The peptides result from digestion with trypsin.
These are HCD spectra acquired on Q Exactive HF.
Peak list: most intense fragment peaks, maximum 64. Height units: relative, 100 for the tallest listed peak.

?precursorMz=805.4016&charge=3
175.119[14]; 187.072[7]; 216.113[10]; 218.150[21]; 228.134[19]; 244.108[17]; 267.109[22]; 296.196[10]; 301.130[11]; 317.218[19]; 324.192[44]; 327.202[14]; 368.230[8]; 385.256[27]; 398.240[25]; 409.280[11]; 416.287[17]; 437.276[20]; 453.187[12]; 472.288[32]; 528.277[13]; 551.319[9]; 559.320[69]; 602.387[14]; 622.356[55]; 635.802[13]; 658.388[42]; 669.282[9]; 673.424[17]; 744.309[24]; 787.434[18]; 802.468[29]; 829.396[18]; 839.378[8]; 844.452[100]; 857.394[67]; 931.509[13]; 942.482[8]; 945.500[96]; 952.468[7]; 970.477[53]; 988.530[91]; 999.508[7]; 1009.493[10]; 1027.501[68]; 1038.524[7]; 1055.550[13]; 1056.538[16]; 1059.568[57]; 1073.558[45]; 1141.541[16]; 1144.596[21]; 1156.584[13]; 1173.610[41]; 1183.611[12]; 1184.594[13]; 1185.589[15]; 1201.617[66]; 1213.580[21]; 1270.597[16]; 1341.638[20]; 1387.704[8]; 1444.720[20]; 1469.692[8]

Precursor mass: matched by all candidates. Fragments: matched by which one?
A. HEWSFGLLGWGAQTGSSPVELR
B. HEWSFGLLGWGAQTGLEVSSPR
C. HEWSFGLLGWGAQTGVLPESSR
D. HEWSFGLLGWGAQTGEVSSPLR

D, namely HEWSFGLLGWGAQTGEVSSPLR. Matched b and y ions per candidate: 20 for A, 20 for B, 20 for C and 24 for D.

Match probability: 0.99
Labelled peaks: y1 (175.119), int(GE) (187.072), int(GW-CO) (216.113), y4-NH3²⁺ (228.134), int(GW) (244.108), b2 (267.109), int(GWG) (301.130), y3-NH3 (368.230), y3 (385.256), b3 (453.187), y4 (472.288), y10-H2O²⁺ (528.277), y5 (559.320), b11²⁺ (635.802), y6 (658.388), b5-H2O (669.282), b6 (744.309), y7 (787.434), a7 (829.396), b7-H2O (839.378), y8 (844.452), b7 (857.394), a8 (942.482), y9 (945.500), b8-H2O (952.468), b8 (970.477), a9 (999.508), b9-H2O (1009.493), b9 (1027.501), y10-H2O (1055.550), y10-NH3 (1056.538), y10 (1073.558), y11 (1144.596), y12-H2O (1183.611), y12-NH3 (1184.594), a10 (1185.589), y12 (1201.617), b10 (1213.580), b11 (1270.597), b12 (1341.638), y13 (1387.704), y14 (1444.720), b13 (1469.692)